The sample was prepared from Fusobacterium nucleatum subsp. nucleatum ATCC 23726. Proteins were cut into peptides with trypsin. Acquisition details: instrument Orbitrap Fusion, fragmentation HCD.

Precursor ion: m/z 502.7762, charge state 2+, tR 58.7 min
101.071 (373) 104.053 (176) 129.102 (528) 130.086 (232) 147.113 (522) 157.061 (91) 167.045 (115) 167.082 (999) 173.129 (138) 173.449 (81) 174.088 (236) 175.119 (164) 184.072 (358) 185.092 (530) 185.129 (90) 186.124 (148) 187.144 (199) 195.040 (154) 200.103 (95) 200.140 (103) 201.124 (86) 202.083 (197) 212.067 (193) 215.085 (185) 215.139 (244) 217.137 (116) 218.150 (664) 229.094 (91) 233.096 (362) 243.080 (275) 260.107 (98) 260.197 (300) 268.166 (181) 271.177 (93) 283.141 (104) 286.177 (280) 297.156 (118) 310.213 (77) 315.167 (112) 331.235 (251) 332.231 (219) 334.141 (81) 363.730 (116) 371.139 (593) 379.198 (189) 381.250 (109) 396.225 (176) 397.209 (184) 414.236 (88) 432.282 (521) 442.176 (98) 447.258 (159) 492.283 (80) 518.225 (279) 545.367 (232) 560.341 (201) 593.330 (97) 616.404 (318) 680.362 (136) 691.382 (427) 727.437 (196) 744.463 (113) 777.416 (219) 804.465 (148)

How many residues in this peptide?
It has 9 residues.

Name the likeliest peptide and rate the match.
EMQAITIAK
Certainty: firm

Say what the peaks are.
101.07 Q immonium; 104.05 M immonium; 129.10 y1-H2O; 130.09 y1-NH3; 147.11 y1; 200.14 y2-H2O; 201.12 y2-NH3; 218.15 y2; 233.10 a2; 243.08 b2-H2O; 268.17 int(AIT-H2O); 286.18 int(AIT); 331.24 y3; 363.73 y7-H2O 2+; 371.14 b3-H2O; 414.24 int(QAIT); 432.28 y4; 442.18 b4-H2O; 545.37 y5; 616.40 y6; 727.44 y7-NH3; 744.46 y7

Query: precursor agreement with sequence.
Taking 502.7759 as the calculated m/z, the error equals +0.6 ppm.